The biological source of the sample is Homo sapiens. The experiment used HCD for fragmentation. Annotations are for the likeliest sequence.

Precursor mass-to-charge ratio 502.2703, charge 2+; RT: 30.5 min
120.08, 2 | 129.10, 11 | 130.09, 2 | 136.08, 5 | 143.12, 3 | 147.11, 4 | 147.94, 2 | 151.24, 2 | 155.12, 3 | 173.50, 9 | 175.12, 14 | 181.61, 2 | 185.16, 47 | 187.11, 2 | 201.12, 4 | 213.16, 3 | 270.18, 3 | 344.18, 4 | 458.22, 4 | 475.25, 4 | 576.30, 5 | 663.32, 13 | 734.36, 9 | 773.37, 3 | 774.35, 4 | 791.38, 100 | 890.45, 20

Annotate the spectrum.
y1 175.12, y5 663.32, y6 734.36, y7 791.38, y8 890.45, b2 213.16, b3 270.18, y2-17 344.18, y3-17 458.22, y7-18 773.37, y7-17 774.35, a2 185.16

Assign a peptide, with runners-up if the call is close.
IVGASTNWR [99%]